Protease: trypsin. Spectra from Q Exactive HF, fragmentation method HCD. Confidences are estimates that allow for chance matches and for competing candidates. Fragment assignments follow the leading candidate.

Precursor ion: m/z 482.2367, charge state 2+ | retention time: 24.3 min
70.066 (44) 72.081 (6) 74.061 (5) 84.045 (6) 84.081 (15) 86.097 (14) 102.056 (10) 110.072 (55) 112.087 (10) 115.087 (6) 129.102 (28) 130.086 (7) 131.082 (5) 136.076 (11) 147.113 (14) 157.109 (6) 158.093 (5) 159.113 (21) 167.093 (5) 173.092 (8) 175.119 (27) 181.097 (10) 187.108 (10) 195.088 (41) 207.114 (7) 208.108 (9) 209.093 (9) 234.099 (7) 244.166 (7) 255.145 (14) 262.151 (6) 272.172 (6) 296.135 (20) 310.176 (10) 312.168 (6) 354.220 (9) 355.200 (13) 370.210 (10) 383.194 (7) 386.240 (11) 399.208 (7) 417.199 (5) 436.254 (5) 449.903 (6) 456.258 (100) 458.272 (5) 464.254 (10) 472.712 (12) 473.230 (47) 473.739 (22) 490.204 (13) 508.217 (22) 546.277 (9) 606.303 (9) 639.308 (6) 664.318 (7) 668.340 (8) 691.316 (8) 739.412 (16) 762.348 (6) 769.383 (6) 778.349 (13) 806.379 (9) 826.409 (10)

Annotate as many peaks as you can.
ion	m/z
y(1)	175.119
y(2)	272.172
y(4)	456.258
y(6)	668.340
y(7)	769.383
y(8)	826.409
b(2)	195.088
b(3)	296.135
b(5)	508.217
y(1)-H2O	157.109
y(1)-NH3	158.093
y(2)-NH3	255.145
b(5)-H2O	490.204
a(2)	167.093
precursor-H2O^2+	473.230
imm P	70.066
imm T	74.061
imm H	110.072
imm R-NH3	112.087

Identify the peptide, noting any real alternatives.
HGTPDPSPR - 99%

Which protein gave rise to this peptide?
BUD13 homolog (BUD13, Q9BRD0), residues 133 to 141.